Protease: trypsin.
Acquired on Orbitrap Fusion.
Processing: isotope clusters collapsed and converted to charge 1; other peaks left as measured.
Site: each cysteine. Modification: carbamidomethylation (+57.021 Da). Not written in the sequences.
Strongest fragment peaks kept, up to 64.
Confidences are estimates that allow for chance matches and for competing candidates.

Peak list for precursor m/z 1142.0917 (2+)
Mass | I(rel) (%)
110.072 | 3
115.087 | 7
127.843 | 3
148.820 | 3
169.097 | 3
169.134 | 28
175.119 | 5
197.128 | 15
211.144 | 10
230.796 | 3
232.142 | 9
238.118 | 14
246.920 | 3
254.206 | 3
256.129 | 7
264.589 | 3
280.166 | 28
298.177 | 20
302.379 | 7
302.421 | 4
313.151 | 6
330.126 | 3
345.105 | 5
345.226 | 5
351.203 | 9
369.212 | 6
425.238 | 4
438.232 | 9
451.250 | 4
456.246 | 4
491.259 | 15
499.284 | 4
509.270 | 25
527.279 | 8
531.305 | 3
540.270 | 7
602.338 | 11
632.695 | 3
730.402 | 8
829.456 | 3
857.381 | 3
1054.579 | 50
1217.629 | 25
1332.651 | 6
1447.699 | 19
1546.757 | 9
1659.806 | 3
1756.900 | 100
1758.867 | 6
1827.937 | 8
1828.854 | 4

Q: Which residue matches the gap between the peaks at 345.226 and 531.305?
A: Measured gap 186.079 versus residue mass 186.079: a match to tryptophan (W).

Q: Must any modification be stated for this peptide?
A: No, none to report.

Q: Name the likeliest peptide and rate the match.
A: GTPVTAPLVDDYPQVQAWLGR, secure, 99%

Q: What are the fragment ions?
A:
y1 +R	175.119
y2 +G	232.142
y3 +L	345.226
y4 +W	531.305
y5 +A	602.338
y6 +Q	730.402
y7 +V	829.456
y9 +PQ	1054.579
y10 +Y	1217.629
y11 +D	1332.651
y12 +D	1447.699
y13 +V	1546.757
y15 +PL	1756.900
y16 +A	1827.937
b3 +GTP	256.129
b5 +VT	456.246
b6 +A	527.279
b3-H2O	238.118
b5-H2O	438.232
b6-H2O	509.270
a6	499.284
int(AP)	169.097
int(PV-CO)	169.134
int(PV)	197.128
int(PL)	211.144
int(TPV-H2O)	280.166
int(TPV)	298.177
int(PVTA)	369.212
int(PLVD)	425.238
int(PLVDD)	540.270

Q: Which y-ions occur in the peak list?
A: y1, y2, y3, y4, y5, y6, y7, y9, y10, y11, y12, y13, y15 and y16.